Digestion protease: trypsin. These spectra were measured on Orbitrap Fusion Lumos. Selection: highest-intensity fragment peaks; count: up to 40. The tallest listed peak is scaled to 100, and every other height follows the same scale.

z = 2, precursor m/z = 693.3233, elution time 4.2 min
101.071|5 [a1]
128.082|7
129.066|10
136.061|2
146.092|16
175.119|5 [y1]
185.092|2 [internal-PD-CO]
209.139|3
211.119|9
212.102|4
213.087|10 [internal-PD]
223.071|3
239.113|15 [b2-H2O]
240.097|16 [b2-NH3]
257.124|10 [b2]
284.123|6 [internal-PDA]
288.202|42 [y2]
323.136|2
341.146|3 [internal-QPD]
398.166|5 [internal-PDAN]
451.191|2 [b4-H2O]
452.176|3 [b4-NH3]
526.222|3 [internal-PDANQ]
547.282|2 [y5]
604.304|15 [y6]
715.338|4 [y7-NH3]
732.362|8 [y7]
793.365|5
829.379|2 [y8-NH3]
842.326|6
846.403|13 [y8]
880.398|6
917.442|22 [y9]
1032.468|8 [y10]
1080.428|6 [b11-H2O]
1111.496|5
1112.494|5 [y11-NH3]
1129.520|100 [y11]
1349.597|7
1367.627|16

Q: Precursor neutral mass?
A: 1384.632 Da, the result of (m/z minus 1.00728) times 2.

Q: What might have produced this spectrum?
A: QQPDANQGSGDLR (prob. 99%)

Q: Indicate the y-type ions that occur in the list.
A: y1, y2, y5, y6, y7, y8, y9, y10 and y11.

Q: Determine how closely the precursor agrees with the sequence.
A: From the calculated m/z, 693.3238, an error of -0.8 ppm follows.

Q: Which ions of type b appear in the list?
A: b2.

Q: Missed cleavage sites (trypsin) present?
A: The peptide contains none.